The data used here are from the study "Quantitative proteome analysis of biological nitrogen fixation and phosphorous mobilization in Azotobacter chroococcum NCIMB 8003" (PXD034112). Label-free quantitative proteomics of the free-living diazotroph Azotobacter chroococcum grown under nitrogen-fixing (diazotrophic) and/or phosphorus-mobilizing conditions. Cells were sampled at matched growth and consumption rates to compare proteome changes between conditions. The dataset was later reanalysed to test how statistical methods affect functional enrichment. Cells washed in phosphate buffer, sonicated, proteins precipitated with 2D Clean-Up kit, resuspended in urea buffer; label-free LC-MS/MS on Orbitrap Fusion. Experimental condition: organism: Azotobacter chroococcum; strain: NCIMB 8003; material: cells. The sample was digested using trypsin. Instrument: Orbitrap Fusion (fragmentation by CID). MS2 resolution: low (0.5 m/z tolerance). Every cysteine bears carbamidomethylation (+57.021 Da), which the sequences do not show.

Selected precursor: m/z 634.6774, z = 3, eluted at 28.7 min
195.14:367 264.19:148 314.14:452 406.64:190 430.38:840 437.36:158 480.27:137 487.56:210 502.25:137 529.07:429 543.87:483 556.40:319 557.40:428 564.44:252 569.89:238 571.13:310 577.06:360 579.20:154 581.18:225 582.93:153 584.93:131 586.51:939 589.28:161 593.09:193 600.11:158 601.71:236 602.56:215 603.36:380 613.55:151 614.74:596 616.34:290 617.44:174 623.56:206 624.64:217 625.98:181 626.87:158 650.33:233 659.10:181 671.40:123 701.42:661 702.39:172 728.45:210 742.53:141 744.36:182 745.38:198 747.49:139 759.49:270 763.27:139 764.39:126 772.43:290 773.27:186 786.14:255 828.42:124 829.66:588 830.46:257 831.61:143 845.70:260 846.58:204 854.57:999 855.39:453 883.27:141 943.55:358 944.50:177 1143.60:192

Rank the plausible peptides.
HGHSVLKAENGADGVALAR (prob. 99%)

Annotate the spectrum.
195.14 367 b(2)
264.19 148 ?
314.14 452 b(3)-18
406.64 190 ?
430.38 840 y(4)
437.36 158 ?
480.27 137 b(9)^2
487.56 210 ?
502.25 137 ?
529.07 429 ?
543.87 483 ?
556.40 319 ?
557.40 428 ?
564.44 252 ?
569.89 238 ?
571.13 310 ?
577.06 360 b(18)^3
579.20 154 ?
581.18 225 ?
582.93 153 ?
584.93 131 ?
586.51 939 y(6)
589.28 161 y(18)^3
593.09 193 ?
600.11 158 ?
601.71 236 b(12)^2
602.56 215 ?
603.36 380 ?
613.55 151 ?
614.74 596 ?
616.34 290 ?
617.44 174 ?
623.56 206 ?
624.64 217 ?
625.98 181 ?
626.87 158 ?
650.33 233 ?
659.10 181 b(13)^2
671.40 123 ?
701.42 661 y(7)
702.39 172 y(7) 13C
728.45 210 ?
742.53 141 y(15)^2 or b(7)-17
744.36 182 ?
745.38 198 ?
747.49 139 ?
759.49 270 b(7)
763.27 139 ?
764.39 126 ?
772.43 290 y(8) or b(16)^2
773.27 186 ?
786.14 255 y(16)^2
828.42 124 ?
829.66 588 ?
830.46 257 ?
831.61 143 ?
845.70 260 ?
846.58 204 ?
854.57 999 y(17)^2
855.39 453 ?
883.27 141 y(18)^2
943.55 358 y(10)
944.50 177 y(10) 13C
1143.60 192 y(12)

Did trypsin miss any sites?
The peptide has 1, after K7.

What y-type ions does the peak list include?
y4, y6, y7, y10, y12, y16, y17 and y18.